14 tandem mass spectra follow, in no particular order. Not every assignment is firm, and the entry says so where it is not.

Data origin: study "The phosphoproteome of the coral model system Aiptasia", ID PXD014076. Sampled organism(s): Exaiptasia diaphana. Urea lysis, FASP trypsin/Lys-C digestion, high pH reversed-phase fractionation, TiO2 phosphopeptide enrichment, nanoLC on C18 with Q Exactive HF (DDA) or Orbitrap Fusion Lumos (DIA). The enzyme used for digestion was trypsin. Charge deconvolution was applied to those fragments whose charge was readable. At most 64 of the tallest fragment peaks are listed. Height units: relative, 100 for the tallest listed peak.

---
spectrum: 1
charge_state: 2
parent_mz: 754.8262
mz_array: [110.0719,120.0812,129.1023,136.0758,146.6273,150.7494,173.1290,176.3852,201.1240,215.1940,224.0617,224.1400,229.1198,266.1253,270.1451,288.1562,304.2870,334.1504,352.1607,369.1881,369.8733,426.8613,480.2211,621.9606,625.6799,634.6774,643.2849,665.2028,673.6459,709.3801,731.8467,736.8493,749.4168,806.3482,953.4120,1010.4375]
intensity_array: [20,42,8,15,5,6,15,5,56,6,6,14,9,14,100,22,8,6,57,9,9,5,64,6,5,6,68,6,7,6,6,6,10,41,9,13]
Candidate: DVHQYYFGLSS(ph)I, fairly high, 90%; else DVHQYYFGLS(ph)SI, very low, 5%
Matched intensity: 62%
Bond coverage: 6 of 11
Stretches of unproven order: D1-H3, L9-I12
Annotated peaks (best match): 352.1607 is b3; 480.2211 is b4; 643.2849 is b5; 806.3482 is b6; 953.4120 is b7; 1010.4375 is b8; 201.1240 is y2-H3PO4; 288.1562 is y3-H3PO4; 334.1504 is b3-H2O; 266.1253 is internal HQ; 110.0719 is immonium H; 120.0812 is immonium F; 136.0758 is immonium Y

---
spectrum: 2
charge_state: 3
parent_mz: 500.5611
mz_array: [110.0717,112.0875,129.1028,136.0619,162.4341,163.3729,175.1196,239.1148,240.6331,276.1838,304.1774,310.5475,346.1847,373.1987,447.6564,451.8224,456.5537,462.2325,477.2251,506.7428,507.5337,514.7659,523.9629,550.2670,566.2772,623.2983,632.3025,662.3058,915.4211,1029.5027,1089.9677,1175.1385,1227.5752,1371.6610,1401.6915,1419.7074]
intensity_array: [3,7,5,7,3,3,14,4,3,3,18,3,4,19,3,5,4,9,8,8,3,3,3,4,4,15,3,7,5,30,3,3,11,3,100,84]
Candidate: RFS(ph)PNRGQMGNR, high, 99%
Matched intensity: 37%
Bond coverage: 6 of 11
Stretches of unproven order: R1-F2, P4-R6, G7-Q8, G10-N11
Annotated peaks: 175.1196 is y1; 346.1847 is y3; 477.2251 is y4; 239.1148 is y4++; 662.3058 is y6; 1029.5027 is y9; 304.1774 is b2; 915.4211 is y8-NH3; 506.7428 is y9-NH3++; 623.2983 is y11-H3PO4++; 373.1987 is b3-H3PO4; 1227.5752 is b11-H3PO4; 276.1838 is a2; 112.0875 is immonium R-NH3

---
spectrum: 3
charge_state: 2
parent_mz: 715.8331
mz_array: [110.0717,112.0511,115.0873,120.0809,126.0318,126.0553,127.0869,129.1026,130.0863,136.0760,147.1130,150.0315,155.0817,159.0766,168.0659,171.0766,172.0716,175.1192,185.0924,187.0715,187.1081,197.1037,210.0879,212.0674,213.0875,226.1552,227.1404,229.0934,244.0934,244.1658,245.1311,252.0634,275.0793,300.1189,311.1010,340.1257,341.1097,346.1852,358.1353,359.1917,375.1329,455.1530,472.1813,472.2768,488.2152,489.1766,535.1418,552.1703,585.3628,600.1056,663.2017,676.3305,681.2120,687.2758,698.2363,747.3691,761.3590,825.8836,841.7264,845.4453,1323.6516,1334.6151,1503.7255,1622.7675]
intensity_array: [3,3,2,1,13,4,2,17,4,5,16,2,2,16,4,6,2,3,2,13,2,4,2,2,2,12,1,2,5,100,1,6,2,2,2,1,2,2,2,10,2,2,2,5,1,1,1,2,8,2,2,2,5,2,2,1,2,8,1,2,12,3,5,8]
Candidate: DAGNNNEMIIDPK, high, 99%
Matched intensity: 65%
Bond coverage: 10 of 12
Stretches of unproven order: D1-A2, E7-M8
Annotated peaks: 147.1130 is y1; 244.1658 is y2; 359.1917 is y3; 472.2768 is y4; 585.3628 is y5; 845.4453 is y7; 187.0715 is b2; 244.0934 is b3; 358.1353 is b4; 472.1813 is b5; 129.1026 is y1-H2O; 130.0863 is y1-NH3; 226.1552 is y2-H2O; 227.1404 is y2-NH3; 340.1257 is b4-H2O; 341.1097 is b4-NH3; 455.1530 is b5-NH3; 698.2363 is b7-NH3; 159.0766 is a2; 172.0716 is internal GN; 185.0924 is internal DP-CO; 213.0875 is internal DP; 229.0934 is internal NN; 245.1311 is internal MI; 375.1329 is internal NEM; 488.2152 is internal NEMI; 489.1766 is internal NNEM

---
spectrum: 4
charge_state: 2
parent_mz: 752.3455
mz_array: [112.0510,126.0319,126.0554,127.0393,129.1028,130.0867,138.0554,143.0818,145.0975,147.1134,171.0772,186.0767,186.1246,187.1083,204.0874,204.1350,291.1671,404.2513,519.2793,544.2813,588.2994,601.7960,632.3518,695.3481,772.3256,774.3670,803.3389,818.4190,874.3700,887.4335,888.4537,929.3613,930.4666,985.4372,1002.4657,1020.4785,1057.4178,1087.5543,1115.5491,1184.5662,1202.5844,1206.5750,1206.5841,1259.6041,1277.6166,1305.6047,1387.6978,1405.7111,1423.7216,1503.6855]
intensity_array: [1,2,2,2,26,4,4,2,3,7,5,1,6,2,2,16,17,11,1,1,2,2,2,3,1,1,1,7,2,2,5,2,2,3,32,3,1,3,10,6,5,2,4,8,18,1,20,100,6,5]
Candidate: KAFERADS(ph)DLSGK, high, 99%
Matched intensity: 50%
Bond coverage: 7 of 12
Stretches of unproven order: K1-R5, A6-D7
Annotated peaks: 147.1134 is y1; 204.1350 is y2; 291.1671 is y3; 404.2513 is y4; 519.2793 is y5; 632.3518 is b5; 818.4190 is b7; 129.1028 is y1-H2O; 130.0867 is y1-NH3; 186.1246 is y2-H2O; 187.1083 is y2-NH3; 588.2994 is y6-H3PO4; 774.3670 is y8-H3PO4; 930.4666 is y9-H3PO4; 1206.5750 is y11-H3PO4; 1277.6166 is y12-H3PO4; 887.4335 is b8-H3PO4; 1002.4657 is b9-H3PO4; 1115.5491 is b10-H3PO4; 1202.5844 is b11-H3PO4; 601.7960 is b11-H3PO4++; 1259.6041 is b12-H3PO4; 1503.6855 is precursor

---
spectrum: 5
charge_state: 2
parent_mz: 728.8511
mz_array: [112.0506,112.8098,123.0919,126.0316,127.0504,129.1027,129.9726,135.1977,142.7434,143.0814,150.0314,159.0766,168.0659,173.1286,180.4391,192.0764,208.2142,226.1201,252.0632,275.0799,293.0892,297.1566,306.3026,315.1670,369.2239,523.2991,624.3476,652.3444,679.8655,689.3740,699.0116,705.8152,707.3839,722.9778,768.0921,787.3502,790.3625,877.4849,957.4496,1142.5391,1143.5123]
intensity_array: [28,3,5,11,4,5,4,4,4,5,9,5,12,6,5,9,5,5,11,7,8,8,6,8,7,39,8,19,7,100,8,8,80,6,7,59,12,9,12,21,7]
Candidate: NSLGQGIPS(ph)PGPPR, fairly high, 90%
Matched intensity: 48%
Bond coverage: 5 of 13
Stretches of unproven order: N1-L3, G4-Q5, G6-I7, P8-S9, P10-G11, P12-R14
Annotated peaks: 369.2239 is y3; 523.2991 is y5; 787.3502 is y7; 957.4496 is y9; 1142.5391 is y11; 315.1670 is b3; 689.3740 is y7-H3PO4; 297.1566 is b3-H2O; 652.3444 is b7-H2O; 679.8655 is precursor-H3PO4++

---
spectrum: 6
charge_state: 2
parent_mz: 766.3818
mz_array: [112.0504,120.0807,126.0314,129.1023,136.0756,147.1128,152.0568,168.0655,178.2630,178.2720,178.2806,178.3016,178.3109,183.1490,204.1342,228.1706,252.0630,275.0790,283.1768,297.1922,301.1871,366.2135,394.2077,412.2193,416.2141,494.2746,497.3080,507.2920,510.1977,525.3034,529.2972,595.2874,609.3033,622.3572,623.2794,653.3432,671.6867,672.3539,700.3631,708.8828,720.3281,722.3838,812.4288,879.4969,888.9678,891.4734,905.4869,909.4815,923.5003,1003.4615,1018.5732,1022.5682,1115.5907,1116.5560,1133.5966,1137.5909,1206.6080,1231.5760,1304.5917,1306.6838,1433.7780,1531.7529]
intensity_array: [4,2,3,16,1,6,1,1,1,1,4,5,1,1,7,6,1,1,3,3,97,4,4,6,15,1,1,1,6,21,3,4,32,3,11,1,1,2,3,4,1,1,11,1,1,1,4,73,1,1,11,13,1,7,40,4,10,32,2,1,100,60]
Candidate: KVS(ph)LAFVNYEPGK, high, 99%
Matched intensity: 44%
Bond coverage: 5 of 12
Stretches of unproven order: K1-V2, L4-E10
Annotated peaks: 147.1128 is y1; 204.1342 is y2; 301.1871 is y3; 1137.5909 is y10; 1304.5917 is y11; 228.1706 is b2; 1231.5760 is b10; 129.1023 is y1-H2O; 283.1768 is y3-H2O; 412.2193 is y4-H2O; 1206.6080 is y11-H3PO4; 653.3432 is y12-H3PO4++; 297.1922 is b3-H3PO4; 1133.5966 is b10-H3PO4; 1531.7529 is precursor; 120.0807 is immonium F; 136.0756 is immonium Y

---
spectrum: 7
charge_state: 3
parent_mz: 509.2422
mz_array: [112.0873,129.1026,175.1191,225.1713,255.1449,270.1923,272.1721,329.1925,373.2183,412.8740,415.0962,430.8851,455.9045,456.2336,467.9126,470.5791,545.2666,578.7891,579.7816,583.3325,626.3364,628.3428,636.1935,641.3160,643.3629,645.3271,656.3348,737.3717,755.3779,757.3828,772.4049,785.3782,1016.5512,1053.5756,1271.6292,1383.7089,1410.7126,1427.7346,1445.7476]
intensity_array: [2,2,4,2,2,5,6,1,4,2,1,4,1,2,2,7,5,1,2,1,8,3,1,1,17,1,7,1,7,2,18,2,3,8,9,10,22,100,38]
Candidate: RLS(ph)STEEGGRTPR, fairly high, 95%
Matched intensity: 32%
Bond coverage: 7 of 12
Stretches of unproven order: R1-L2, S4-E6, G8-R10
Annotated peaks: 175.1191 is y1; 272.1721 is y2; 373.2183 is y3; 643.3629 is y6; 772.4049 is y7; 545.2666 is y10++; 270.1923 is b2; 255.1449 is y2-NH3; 626.3364 is y6-NH3; 755.3779 is y7-NH3; 579.7816 is y11-H3PO4++; 1271.6292 is y12-H3PO4; 656.3348 is b6-H3PO4; 785.3782 is b7-H3PO4; 578.7891 is b11-H3PO4++; 112.0873 is immonium R-NH3

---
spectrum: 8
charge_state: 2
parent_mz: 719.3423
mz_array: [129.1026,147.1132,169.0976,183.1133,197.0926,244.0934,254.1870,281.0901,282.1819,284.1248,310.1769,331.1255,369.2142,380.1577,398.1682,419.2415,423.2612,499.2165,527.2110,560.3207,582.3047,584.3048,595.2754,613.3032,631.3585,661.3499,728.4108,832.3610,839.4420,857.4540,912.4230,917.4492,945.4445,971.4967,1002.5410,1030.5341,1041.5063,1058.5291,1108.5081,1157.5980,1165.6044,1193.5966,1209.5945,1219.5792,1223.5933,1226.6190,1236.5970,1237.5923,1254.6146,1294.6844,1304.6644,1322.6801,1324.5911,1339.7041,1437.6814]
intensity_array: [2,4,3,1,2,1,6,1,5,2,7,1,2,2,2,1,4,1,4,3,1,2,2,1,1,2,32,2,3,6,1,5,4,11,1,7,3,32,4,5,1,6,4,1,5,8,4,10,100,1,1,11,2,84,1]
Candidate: IS(ph)VSNEPAHLYK, high, 99%
Matched intensity: 38%
Bond coverage: 11 of 11
Stretches of unproven order: none
Annotated peaks: 147.1132 is y1; 310.1769 is y2; 423.2612 is y3; 560.3207 is y4; 631.3585 is y5; 728.4108 is y6; 857.4540 is y7; 971.4967 is y8; 1058.5291 is y9; 1157.5980 is y10; 1324.5911 is y11; 281.0901 is b2; 380.1577 is b3; 129.1026 is y1-H2O; 839.4420 is y7-H2O; 1041.5063 is y9-NH3; 1226.6190 is y11-H3PO4; 183.1133 is b2-H3PO4; 282.1819 is b3-H3PO4; 369.2142 is b4-H3PO4; 917.4492 is b9-H3PO4; 499.2165 is b9-H2O++; 1030.5341 is b10-H3PO4; 1193.5966 is b11-H3PO4; 1437.6814 is precursor; 331.1255 is internal SNE; 419.2415 is internal PAHL; 582.3047 is internal PAHLY

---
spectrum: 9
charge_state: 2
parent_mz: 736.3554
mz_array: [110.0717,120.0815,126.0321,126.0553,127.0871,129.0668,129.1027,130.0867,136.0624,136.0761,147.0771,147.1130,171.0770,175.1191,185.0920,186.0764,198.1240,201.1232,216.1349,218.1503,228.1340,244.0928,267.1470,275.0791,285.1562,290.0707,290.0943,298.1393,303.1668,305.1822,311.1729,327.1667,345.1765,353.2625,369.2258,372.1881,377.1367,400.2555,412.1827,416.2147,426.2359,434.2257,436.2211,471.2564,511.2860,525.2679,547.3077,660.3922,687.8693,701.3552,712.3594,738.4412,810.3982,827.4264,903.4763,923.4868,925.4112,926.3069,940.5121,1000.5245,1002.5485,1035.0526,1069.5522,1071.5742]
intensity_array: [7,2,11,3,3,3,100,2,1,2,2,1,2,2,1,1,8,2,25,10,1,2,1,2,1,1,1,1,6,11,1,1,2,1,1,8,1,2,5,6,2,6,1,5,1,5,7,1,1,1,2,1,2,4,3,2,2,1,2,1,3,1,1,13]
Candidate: SSKS(ph)VENLLESKA, fairly high, 95%
Matched intensity: 31%
Bond coverage: 8 of 12
Stretches of unproven order: S1-K3, E6-N7, K12-A13
Annotated peaks: 218.1503 is y2; 305.1822 is y3; 434.2257 is y4; 547.3077 is y5; 660.3922 is y6; 903.4763 is y8; 1002.5485 is y9; 303.1668 is b3; 925.4112 is b8; 201.1232 is y2-NH3; 416.2147 is y4-H2O; 1071.5742 is y10-H3PO4; 285.1562 is b3-H2O; 372.1881 is b4-H3PO4; 471.2564 is b5-H3PO4; 827.4264 is b8-H3PO4; 940.5121 is b9-H3PO4; 1069.5522 is b10-H3PO4; 147.0771 is a2; 327.1667 is internal ESK-H2O; 345.1765 is internal ESK

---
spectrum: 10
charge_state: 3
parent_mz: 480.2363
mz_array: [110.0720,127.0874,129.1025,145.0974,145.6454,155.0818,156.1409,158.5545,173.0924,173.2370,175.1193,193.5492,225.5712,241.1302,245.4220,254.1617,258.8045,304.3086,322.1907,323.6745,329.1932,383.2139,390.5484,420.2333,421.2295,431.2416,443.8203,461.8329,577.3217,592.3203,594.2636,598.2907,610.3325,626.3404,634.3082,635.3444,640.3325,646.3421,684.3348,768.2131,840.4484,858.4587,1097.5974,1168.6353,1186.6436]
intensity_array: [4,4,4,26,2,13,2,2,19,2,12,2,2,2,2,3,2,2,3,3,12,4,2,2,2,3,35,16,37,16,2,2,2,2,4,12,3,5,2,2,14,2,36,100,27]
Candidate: ATATRPPS(ph)PPHAR, high, 99%
Matched intensity: 67%
Bond coverage: 6 of 12
Stretches of unproven order: T4-S8, H11-A12
Annotated peaks: 175.1193 is y1; 383.2139 is y3; 577.3217 is y5; 598.2907 is y10++; 684.3348 is y12++; 173.0924 is b2; 646.3421 is y6-H3PO4; 323.6745 is y6-H3PO4++; 840.4484 is y8-H3PO4; 1097.5974 is y10-H3PO4; 1168.6353 is y11-H3PO4; 635.3444 is y12-H3PO4++; 155.0818 is b2-H2O; 145.0974 is a2; 254.1617 is internal RP; 329.1932 is internal ATR; 110.0720 is immonium H

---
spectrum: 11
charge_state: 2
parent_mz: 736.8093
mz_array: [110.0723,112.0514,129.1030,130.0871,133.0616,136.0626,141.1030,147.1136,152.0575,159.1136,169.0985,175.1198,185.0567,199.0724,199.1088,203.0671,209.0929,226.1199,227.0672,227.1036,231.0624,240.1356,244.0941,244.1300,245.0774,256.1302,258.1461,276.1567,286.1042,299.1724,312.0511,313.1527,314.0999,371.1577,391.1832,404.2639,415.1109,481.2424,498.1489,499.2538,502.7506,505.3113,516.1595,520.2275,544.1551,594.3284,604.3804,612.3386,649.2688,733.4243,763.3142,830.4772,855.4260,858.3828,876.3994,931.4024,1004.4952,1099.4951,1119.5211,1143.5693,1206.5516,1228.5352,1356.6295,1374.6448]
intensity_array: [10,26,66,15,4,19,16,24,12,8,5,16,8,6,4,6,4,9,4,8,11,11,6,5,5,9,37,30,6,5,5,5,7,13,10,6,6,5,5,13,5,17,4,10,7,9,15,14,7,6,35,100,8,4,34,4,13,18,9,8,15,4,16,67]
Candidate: S(ph)VSDKINEEDEK, high, 98%
Matched intensity: 44%
Bond coverage: 10 of 11
Stretches of unproven order: S1-V2
Annotated peaks: 147.1136 is y1; 276.1567 is y2; 391.1832 is y3; 520.2275 is y4; 649.2688 is y5; 763.3142 is y6; 876.3994 is y7; 1004.4952 is y8; 502.7506 is y8++; 1119.5211 is y9; 1206.5516 is y10; 129.1030 is y1-H2O; 130.0871 is y1-NH3; 258.1461 is y2-H2O; 858.3828 is y7-H2O; 169.0985 is b2-H3PO4; 256.1302 is b3-H3PO4; 371.1577 is b4-H3PO4; 499.2538 is b5-H3PO4; 612.3386 is b6-H3PO4; 855.4260 is b8-H3PO4; 1099.4951 is b10-H3PO4; 1228.5352 is b11-H3PO4

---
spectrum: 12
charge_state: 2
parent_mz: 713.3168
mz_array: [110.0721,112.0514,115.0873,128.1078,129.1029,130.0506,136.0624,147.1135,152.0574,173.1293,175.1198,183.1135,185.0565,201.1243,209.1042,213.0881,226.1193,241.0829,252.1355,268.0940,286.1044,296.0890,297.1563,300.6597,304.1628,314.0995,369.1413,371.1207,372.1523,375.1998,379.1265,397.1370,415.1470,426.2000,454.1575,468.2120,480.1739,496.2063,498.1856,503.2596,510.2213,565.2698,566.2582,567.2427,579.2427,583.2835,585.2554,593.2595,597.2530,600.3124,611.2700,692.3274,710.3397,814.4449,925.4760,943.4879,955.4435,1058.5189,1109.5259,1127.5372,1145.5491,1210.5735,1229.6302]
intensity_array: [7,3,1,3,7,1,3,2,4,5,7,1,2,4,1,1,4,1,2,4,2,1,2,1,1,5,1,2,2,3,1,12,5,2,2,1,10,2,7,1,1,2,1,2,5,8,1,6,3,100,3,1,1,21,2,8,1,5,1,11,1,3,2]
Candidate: VTS(ph)DETIPQAER, medium, 80%; else VT(ph)SDETIPQAER, very low, 20%
Annotated peaks (best match): 175.1198 is y1; 304.1628 is y2; 375.1998 is y3; 503.2596 is y4; 600.3124 is y5; 814.4449 is y7; 943.4879 is y8; 1058.5189 is y9; 201.1243 is b2; 583.2835 is y5-NH3; 925.4760 is y8-H2O; 1127.5372 is y10-H3PO4; 183.1135 is b2-H2O; 173.1293 is a2; 226.1193 is internal PQ; 297.1563 is internal PQA; 426.2000 is internal PQAE

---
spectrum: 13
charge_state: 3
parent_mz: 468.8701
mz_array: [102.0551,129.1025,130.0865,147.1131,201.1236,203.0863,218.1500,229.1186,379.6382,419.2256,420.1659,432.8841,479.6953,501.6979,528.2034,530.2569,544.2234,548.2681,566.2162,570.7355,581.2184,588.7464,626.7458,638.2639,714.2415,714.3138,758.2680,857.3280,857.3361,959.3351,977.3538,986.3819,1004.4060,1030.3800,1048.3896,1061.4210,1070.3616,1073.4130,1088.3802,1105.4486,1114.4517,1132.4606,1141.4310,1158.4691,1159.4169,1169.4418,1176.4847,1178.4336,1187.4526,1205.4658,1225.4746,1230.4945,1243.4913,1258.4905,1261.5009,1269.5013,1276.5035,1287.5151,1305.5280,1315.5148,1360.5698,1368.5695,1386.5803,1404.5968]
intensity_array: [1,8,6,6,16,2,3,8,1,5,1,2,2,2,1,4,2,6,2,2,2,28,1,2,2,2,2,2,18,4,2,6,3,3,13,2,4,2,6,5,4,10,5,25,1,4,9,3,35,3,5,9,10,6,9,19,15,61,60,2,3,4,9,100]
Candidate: no peptide assigned

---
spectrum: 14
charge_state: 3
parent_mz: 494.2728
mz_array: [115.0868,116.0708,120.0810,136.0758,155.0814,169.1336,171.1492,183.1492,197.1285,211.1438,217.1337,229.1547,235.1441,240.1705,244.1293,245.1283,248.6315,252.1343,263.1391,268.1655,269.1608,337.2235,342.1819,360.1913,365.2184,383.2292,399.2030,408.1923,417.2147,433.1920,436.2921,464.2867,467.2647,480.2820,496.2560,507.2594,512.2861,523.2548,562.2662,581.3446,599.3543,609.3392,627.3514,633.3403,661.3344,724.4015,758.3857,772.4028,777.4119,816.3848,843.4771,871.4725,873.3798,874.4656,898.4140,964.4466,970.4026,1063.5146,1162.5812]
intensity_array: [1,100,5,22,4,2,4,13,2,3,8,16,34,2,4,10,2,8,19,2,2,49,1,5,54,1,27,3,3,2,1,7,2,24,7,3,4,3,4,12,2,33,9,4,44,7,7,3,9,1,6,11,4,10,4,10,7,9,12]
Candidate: LGGNFVQRSFSLR, low, 40%; else other, low, 60%
Annotated peaks: 609.3392 is y5; 383.2292 is y6++; 627.3514 is y10++; 342.1819 is b4; 120.0810 is immonium F